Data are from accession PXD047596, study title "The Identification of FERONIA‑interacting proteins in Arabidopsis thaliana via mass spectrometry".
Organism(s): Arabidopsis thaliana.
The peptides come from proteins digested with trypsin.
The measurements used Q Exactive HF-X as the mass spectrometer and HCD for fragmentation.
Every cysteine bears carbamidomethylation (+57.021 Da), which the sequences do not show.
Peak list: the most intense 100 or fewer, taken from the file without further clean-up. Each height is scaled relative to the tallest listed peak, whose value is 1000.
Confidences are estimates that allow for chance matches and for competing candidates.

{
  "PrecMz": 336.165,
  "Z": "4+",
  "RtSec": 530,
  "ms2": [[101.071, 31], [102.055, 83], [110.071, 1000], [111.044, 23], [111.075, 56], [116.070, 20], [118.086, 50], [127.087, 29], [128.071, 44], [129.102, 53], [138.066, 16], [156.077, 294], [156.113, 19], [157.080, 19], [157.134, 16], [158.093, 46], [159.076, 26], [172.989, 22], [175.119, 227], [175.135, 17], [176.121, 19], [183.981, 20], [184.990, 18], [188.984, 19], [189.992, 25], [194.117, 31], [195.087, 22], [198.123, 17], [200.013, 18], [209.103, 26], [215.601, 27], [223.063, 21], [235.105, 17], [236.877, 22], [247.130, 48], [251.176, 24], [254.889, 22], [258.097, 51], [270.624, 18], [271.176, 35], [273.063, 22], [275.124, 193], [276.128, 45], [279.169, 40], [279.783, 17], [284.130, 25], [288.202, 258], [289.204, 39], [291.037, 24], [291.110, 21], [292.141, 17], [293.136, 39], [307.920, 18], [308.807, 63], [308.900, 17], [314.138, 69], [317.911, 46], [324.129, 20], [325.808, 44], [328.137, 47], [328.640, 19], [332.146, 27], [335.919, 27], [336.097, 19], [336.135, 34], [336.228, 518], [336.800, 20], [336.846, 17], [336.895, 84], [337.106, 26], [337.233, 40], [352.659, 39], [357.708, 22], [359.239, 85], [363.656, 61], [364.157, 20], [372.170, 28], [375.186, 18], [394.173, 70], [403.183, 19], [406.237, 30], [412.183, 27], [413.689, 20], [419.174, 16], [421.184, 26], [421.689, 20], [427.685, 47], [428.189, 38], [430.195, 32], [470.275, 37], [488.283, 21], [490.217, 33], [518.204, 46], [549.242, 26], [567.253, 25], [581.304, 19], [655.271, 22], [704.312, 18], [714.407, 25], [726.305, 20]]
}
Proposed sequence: DAHGHHAQEALR
Chance of being right: 99%
Mods: none
Molecular formula: C55H84N22O18
Bonds covered: 8 of 11
What each peak is: 175.119 is y1, 288.202 is y2, 359.239 is y3, 488.283 is y4, 324.129 is b3, 518.204 is b5, 655.271 is b6, 328.137 is b6++, 726.305 is b7, 363.656 is b7++, 427.685 is b8++, 158.093 is y1-NH3, 271.176 is y2-NH3, 470.275 is y4-H2O, 419.174 is b8-NH3++, 159.076 is a2, 490.217 is a5, 195.087 is int HG, 209.103 is int AH, 247.130 is int HH-CO, 275.124 is int HH, 332.146 is int HGH, 403.183 is int AHGH, 101.071 is imm Q, 102.055 is imm E, 110.071 is imm H, 111.075 is imm H isotope, 176.121 is y1 isotope, 276.128 is int HH isotope, 289.204 is y2 isotope, 328.640 is b6++ isotope, 364.157 is b7++ isotope, 428.189 is b8++ isotope